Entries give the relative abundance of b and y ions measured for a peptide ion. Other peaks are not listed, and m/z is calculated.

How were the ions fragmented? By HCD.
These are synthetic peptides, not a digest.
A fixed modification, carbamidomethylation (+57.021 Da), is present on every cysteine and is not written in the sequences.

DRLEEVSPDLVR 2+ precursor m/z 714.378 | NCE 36
175.119=60% "y1",272.135=14% "b2",274.187=5% "y2",385.219=4% "b3",387.271=91% "y3",415.206=2% "b7++",502.298=2% "y4",514.262=12% "b4"
599.351=13% "y5",643.305=15% "b5",656.865=100% "y11++",686.383=24% "y6",742.373=9% "b6",785.452=21% "y7",829.405=13% "b7",914.494=20% "y8"
926.458=9% "b8",1041.485=58% "b9",1043.537=15% "y9",1154.569=11% "b10",1156.621=16% "y10",1253.637=7% "b11"

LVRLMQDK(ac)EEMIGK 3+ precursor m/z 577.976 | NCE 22
147.113=3% "y1",204.134=26% "y2",213.160=5% "b2",317.218=9% "y3",369.261=4% "b3",371.226=9% "b6++",428.739=8% "b7++",438.728=8% "y7++"
448.259=9% "y4",482.345=4% "b4",496.242=13% "y8++",513.792=24% "b8++",560.271=12% "y9++",577.301=39% "y5",578.313=100% "b9++",613.385=15% "b5"
625.791=3% "y10++",642.834=21% "b10++",682.333=3% "y11++",706.344=38% "y6",708.355=17% "b11++",741.444=9% "b6",760.384=39% "y12++",764.897=7% "b12++"
793.407=1% "b13++",809.918=12% "y13++",856.471=7% "b7",876.450=8% "y7",991.477=15% "y8",1026.576=5% "b8",1119.535=1% "y9",1284.662=2% "b10"
1415.702=3% "b11"

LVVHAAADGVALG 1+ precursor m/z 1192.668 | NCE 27
449.287=22% "b4",520.324=43% "b5",591.361=38% "b6",662.398=32% "b7",777.425=51% "b8",834.447=37% "b9",881.448=20% "y10",933.515=100% "b10"
980.516=8% "y11",1004.552=80% "b11",1117.636=74% "b12"

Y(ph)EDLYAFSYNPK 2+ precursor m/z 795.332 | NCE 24
147.113=3% "y1",244.166=17% "y2",358.208=11% "y3",373.080=45% "b2",488.106=51% "b3",521.272=7% "y4",601.191=26% "b4",608.304=38% "y5"
755.372=54% "y6",764.254=19% "b5",826.409=100% "y7",835.291=15% "b6",982.359=7% "b7",989.473=83% "y8",1069.391=2% "b8",1102.557=16% "y9"
1217.584=30% "y10",1346.498=3% "b10"

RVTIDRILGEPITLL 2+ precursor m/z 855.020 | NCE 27
577.338=3% "b10++",585.336=2% "b5",789.472=2% "b14++",855.519=100% "y8",1124.704=2% "y10"

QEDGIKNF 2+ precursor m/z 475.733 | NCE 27
166.086=100% "y1",258.108=16% "b2",280.129=35% "y2",393.193=19% "b7++",408.224=62% "y3",578.330=21% "y5",693.357=47% "y6",785.379=11% "b7"

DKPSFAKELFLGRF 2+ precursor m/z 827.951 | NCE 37
244.129=16% "b2",322.187=6% "y2",341.182=6% "b3",379.209=27% "y3",492.293=32% "y4",505.295=9% "y8++",540.814=13% "y9++",614.348=17% "y10++"
639.361=43% "y5",657.864=12% "y11++",706.390=44% "y12++",752.445=69% "y6",770.438=13% "y13++",881.488=100% "y7",1009.583=91% "y8",1080.620=81% "y9"
1227.688=41% "y10",1314.720=42% "y11",1411.773=61% "y12"

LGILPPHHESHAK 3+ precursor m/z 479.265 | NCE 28
147.113=2% "y1",171.113=6% "b2",218.150=2% "y2",284.197=12% "b3",354.675=1% "y6++",397.281=1% "b4",423.204=8% "y7++",442.241=2% "y4"
471.731=8% "y8++",520.257=100% "y9++",571.283=1% "y5",576.799=25% "y10++",633.341=4% "y11++",661.852=33% "y12++",708.342=3% "y6",845.401=2% "y7"
942.454=8% "y8",1039.507=7% "y9"

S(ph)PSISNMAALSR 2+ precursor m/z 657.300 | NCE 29
175.119=5% "y1",262.151=7% "y2",265.058=14% "b2",352.090=5% "b3",375.235=4% "y3",446.272=11% "y4",481.758=2% "y9++",517.309=13% "y5"
573.800=4% "y11++",648.350=12% "y6",762.393=18% "y7",849.425=100% "y8",962.509=46% "y9",1049.541=6% "y10"

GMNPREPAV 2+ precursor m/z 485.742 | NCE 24
118.086=16% "y1",189.069=24% "b2",189.123=2% "y2",286.176=10% "y3",303.112=18% "b3",334.690=6% "y6++",391.711=44% "y7++",415.219=2% "y4"
427.203=18% "b8++",457.232=2% "y8++",556.266=2% "b5",571.320=3% "y5",668.373=100% "y6",685.309=14% "b6",782.416=60% "y7",853.398=27% "b8"